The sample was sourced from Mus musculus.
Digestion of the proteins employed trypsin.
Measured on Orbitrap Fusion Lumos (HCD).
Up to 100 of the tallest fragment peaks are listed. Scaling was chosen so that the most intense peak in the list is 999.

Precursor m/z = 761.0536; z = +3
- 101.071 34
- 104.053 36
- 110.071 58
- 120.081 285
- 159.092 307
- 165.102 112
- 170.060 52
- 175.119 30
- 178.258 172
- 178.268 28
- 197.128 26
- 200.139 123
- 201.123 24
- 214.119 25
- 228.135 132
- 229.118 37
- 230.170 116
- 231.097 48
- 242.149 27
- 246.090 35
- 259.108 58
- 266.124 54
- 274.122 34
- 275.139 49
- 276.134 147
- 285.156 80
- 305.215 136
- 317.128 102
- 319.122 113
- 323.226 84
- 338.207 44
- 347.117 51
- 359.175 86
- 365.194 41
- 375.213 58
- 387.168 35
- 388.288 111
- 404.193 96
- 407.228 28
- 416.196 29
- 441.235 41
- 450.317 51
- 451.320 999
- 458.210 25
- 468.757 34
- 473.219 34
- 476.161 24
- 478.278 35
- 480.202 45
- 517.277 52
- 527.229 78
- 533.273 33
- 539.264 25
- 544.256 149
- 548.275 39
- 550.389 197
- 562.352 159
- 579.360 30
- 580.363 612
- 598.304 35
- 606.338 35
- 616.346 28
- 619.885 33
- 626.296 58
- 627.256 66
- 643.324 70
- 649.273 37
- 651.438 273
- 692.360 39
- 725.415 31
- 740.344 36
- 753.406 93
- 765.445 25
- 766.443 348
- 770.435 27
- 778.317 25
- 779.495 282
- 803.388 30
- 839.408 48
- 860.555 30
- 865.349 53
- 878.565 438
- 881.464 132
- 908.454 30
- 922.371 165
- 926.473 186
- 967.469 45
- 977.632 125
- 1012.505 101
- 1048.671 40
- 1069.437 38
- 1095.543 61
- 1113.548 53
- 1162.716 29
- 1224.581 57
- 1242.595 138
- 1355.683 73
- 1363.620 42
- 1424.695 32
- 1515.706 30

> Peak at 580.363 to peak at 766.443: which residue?
Measured gap 186.080 versus residue mass 186.079: a match to tryptophan (W).

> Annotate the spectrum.
- 451.32: y(1)
- 580.36: y(2)
- 766.44: y(3)
- 159.09: imm. W
- 120.08: imm. F
- 926.47: y(4)
- 562.35: y(2)-H2O
- 276.13: b(2)
- 1242.60: b(10)
- 305.22: cleaved tag
- 881.46: b(7)
- 319.12: int C(cam)W-CO
- 1012.51: b(8)
- 404.19: b(3)
- 753.41: b(6)
- 1355.68: b(11)
- 1095.54: b(9)-H2O
- 375.21: y(3)-NH3++
- 110.07: imm. H
- 259.11: b(2)-NH3
- 1224.58: b(10)-H2O
- 266.12: int HQ
- 1113.55: b(9)
- 517.28: b(4)
- 347.12: int C(cam)W
- 231.10: int TE
- 365.19: int VHQ
- 441.24: b(7)++
- 548.28: b(9)-H2O++
- 104.05: imm. M
- 387.17: b(3)-NH3
- 478.28: int QLVH
- 101.07: imm. Q
- 274.12: int LC(cam)
- 1515.71: b(12)
- 908.45: y(4)-H2O
- 616.35: b(5)
- 242.15: int QL
- 476.16: int C(cam)WE

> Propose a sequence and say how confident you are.
FQQLVHQMTELC(cam)WEK(tmtpro) (0.99)

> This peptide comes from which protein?
Mitochondrial import inner membrane translocase subunit Tim8 A (Timm8a1, Q9WVA2), residues 32 to 46.

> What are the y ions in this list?
y1, y2, y3 and y4.

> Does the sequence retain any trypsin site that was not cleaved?
Zero missed sites.